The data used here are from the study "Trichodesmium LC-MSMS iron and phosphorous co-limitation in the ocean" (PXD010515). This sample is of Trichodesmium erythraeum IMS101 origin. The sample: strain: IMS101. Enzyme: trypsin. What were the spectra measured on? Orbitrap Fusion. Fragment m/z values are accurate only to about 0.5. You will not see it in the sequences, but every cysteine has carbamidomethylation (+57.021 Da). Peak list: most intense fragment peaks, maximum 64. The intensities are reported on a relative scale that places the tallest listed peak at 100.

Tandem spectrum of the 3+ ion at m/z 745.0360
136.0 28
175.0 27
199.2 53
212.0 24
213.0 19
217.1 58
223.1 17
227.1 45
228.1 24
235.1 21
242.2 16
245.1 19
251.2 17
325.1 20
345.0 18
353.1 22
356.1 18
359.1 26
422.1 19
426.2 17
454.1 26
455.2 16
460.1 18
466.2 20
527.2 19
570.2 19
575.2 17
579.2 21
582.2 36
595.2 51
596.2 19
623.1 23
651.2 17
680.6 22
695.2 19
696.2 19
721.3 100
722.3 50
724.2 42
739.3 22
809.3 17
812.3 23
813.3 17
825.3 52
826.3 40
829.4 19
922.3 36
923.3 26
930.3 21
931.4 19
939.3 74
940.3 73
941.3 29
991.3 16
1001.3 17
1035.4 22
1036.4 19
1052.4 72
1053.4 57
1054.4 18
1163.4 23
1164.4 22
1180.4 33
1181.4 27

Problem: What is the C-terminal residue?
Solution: R (arginine).

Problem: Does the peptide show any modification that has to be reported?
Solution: No modifications to list.

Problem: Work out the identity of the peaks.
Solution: 175.0 [y1], 466.2 [y3], 595.2 [y4], 724.2 [y5], 825.3 [y6], 939.3 [y7], 1052.4 [y8], 1180.4 [y9], 245.1 [b2], 359.1 [b3], 570.2 [b5], 812.3 [b7], 527.2 [b9^2], 227.1 [b2-H2O], 217.1 [a2], 922.3 [b8-H2O or y7-NH3], 1035.4 [y8-NH3 or b9-H2O], 1163.4 [b10-H2O or y9-NH3], 739.3 [precursor-H2O^3], 136.0 [Imm-Y], 596.2 [y4 13C], 1053.4 [y8 13C]

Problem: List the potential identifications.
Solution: MLNPNLEQIQLNTEEYQR 0.99